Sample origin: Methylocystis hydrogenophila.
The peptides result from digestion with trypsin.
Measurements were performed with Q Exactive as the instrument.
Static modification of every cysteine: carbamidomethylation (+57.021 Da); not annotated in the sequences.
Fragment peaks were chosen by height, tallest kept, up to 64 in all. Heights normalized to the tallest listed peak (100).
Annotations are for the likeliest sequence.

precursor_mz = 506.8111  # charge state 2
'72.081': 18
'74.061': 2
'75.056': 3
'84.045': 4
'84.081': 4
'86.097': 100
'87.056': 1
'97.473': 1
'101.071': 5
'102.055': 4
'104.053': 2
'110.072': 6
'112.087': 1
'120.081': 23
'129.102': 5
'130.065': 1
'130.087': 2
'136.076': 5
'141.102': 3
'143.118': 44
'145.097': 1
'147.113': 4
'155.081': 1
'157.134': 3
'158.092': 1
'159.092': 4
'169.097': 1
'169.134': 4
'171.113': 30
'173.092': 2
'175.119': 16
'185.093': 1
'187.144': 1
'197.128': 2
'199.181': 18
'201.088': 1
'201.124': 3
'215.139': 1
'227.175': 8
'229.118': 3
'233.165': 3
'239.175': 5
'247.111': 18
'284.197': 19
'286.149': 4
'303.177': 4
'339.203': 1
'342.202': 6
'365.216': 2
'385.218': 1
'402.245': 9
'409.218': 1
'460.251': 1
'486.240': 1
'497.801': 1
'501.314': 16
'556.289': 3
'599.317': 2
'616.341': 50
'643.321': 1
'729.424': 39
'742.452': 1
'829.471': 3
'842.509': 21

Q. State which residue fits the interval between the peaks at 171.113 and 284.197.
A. Spacing 113.084 -> leucine or isoleucine (L/I), residue mass 113.084.

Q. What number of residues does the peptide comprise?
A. 9 amino acid residues.

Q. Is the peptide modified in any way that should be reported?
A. None.

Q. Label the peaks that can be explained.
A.
- 175.12: y1 +R
- 303.18: y2 +Q
- 402.25: y3 +V
- 501.31: y4 +V
- 616.34: y5 +D
- 729.42: y6 +L
- 365.22: y6++
- 842.51: y7 +L
- 171.11: b2 +GI
- 284.20: b3 +L
- 158.09: y1-NH3
- 286.15: y2-NH3
- 385.22: y3-NH3
- 599.32: y5-NH3
- 143.12: a2
- 497.80: parent-H2O++
- 199.18: internal IL-CO
- 201.12: internal LD-CO
- 227.18: internal IL
- 229.12: internal LD
- 342.20: internal LLD
- 72.08: Imm-V
- 84.05: Imm-Q-NH3
- 86.10: Imm-L/I
- 101.07: Imm-Q
- 112.09: Imm-R-NH3

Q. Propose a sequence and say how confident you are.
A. {"GILLDVVQR": "almost certain, 99%"}

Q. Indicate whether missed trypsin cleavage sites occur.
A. No missed sites.